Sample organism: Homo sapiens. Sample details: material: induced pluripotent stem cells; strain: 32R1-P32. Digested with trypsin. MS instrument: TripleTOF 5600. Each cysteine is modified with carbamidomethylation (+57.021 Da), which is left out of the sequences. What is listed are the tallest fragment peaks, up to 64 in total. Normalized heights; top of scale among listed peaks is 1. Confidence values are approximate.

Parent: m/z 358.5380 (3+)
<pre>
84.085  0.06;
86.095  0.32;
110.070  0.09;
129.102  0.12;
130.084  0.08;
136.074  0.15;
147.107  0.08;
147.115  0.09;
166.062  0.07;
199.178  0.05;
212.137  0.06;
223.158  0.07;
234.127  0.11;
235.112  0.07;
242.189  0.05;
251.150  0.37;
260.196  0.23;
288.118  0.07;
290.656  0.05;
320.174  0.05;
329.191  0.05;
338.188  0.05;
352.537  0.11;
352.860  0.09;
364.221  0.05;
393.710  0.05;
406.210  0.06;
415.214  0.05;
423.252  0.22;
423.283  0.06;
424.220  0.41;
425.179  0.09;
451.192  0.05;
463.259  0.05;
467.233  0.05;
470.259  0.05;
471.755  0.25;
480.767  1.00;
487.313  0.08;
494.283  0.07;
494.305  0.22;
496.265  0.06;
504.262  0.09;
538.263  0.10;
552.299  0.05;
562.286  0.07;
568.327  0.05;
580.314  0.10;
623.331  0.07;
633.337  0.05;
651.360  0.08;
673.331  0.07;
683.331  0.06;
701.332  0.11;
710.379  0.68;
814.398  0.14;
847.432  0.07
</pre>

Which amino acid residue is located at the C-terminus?
Lysine, symbol K.

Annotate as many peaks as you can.
147.115 (y1 +K), 260.196 (y2 +L), 423.252 (y3 +Y), 212.137 (y3^2+), 494.305 (y4 +A), 623.331 (y5 +E), 710.379 (y6 +S), 847.432 (y7 +H), 424.220 (y7^2+), 480.767 (y8^2+ +L), 580.314 (b5), 290.656 (b5^2+), 814.398 (b7 +AY), 129.102 (y1-H2O), 130.084 (y1-NH3), 242.189 (y2-H2O), 415.214 (y7-H2O^2+), 471.755 (y8-H2O^2+), 633.337 (b6-H2O), 199.178 (a2), 352.537 (parent-H2O^3+), 352.860 (parent-NH3^3+), 223.158 (int. LH-CO), 251.150 (int. LH), 288.118 (int. SEA), 425.179 (int. HSEA), 86.095 (immonium L/I), 110.070 (immonium H), 136.074 (immonium Y)

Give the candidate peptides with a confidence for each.
LLHSEAYLK
Probability: 0.99

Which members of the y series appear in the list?
y1, y2, y3, y4, y5, y6, y7 and y8.

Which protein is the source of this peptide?
Protein polybromo-1 (PBRM1, Q86U86), residues 1604 to 1612.

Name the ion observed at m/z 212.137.
At m/z 212.137 the ion is y3^2+, which denotes the last 3 residues (YLK), charge 2+.

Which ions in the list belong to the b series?
b5 and b7.